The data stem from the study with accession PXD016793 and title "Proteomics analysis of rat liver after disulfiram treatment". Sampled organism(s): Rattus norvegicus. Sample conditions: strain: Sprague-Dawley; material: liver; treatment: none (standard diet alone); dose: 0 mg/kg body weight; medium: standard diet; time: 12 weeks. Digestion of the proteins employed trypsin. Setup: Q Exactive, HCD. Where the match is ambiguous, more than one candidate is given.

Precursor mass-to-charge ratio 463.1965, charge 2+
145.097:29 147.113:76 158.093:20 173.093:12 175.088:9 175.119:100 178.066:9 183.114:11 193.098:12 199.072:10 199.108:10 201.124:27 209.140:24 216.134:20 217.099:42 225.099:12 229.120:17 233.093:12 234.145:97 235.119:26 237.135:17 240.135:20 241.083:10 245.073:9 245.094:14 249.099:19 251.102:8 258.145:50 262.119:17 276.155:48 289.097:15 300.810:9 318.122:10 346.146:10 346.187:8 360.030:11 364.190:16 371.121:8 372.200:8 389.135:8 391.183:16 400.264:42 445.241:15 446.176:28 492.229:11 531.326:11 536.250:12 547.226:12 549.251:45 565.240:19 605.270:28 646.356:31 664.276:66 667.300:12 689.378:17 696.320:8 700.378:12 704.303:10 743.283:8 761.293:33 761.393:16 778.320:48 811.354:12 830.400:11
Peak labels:
  147.113 y1 +K
  276.155 y2 +E
  391.183 y3 +D
  492.229 y4 +T
  549.251 y5 +G
  664.276 y6 +D
  778.320 y7 +N
  262.119 b2 +FN
  258.145 y2-18
  761.293 y7-17
  245.094 b2-17
Candidate peptides: {"FNDGTDEK": 0.90}
PTMs: none | Molecular formula: C38H56N10O17 | Theoretical neutral mass: 924.3825 Da | Share of listed intensity explained: 30% | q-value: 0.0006 | Neutral mass: 924.378 Da